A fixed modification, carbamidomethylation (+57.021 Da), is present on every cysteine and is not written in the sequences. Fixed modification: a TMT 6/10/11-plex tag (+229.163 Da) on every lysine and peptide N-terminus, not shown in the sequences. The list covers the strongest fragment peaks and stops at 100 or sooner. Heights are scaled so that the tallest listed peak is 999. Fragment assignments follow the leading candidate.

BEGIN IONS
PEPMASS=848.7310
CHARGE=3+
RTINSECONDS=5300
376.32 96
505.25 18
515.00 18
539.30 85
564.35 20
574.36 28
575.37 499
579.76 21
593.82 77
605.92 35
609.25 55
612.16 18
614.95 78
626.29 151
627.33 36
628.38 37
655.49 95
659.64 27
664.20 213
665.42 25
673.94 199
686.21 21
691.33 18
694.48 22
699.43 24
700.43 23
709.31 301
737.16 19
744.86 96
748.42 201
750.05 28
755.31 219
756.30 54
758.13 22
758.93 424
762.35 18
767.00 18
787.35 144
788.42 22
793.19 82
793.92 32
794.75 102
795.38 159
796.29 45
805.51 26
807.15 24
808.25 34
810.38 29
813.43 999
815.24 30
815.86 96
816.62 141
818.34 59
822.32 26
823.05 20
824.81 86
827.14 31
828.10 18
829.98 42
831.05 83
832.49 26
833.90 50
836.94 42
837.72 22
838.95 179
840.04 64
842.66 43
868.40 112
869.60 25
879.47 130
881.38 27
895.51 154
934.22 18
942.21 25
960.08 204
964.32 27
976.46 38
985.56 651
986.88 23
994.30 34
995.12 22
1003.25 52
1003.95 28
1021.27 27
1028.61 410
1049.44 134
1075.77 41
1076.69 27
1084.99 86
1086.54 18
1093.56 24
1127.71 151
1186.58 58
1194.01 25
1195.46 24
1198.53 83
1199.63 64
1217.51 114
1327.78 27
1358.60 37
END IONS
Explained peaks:
y1 +K: 376.32
y2 +Y: 539.30
y3 +S: 626.29
y4 +E: 755.31
y5 +I: 868.40
y6 +C: 1028.61
y7 +V: 1127.71
y8 +A: 1198.53
y9 +C: 1358.60
y10++ +H: 748.42
y12++ +FD: 879.47
y14++ +PD: 985.56
y16++ +TD: 1093.56
b3 +ETD: 575.37
b5 +PD: 787.35
b7 +FD: 1049.44
b8 +H: 1186.58
b8++: 593.82
b9++ +C: 673.94
b10++ +A: 709.31
b11++ +V: 758.93
b12++ +C: 838.95
b13++ +I: 895.51
b14++ +E: 960.08
y3 13C: 627.33
y4 13C: 756.30
b5 13C: 788.42
y5 13C: 869.60
y8 13C: 1199.63
Assignment: ETDPDFDHCAVCIESYK, probability 99%
Calculated mass: 2543.1714 Da
Error: -0.1 ppm
Protein match: E3 ubiquitin-protein ligase RNF130 (Rnf130, Q8VEM1)
Organism: Mus musculus
Order taken from the database: T2-D3, P4-D5, F6-D7

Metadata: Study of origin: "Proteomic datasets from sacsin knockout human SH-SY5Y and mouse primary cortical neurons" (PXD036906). This one is from Mus musculus. Proteolytic enzyme: trypsin. Fragmented by CID. MS2 resolution: low (0.5 m/z tolerance).